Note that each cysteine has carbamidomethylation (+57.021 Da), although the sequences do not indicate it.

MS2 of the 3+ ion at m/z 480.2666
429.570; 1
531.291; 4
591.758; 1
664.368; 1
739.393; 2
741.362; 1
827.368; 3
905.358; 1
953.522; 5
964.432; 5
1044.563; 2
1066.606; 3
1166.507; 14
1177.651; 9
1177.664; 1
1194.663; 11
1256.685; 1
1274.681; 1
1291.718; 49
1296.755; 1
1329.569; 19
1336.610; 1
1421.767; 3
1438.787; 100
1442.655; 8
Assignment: FPQIK[+86.0368]AHPWTK
Estimated confidence: 0.90
PTMs: hydroxyisobutyrylation on K5; Calculated monoisotopic mass: 1437.7769 Da; Error: +0.8 ppm; Matched intensity: 70%; Bond coverage: 6 of 10; Residues the ladder does not order: A6-H7, P8-K11
Ions assigned:
m/z 1438.787: precursor
m/z 1291.718: y10
m/z 1194.663: y9
m/z 953.522: y7
m/z 531.291: y4
m/z 1066.606: y8
m/z 739.393: y6
m/z 1274.681: b10-H2O

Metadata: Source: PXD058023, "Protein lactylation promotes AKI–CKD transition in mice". Organism: Mus musculus. Digestion of the proteins employed trypsin. The peptides were measured on timsTOF Pro. Note that fragments of known charge are reported as if singly charged.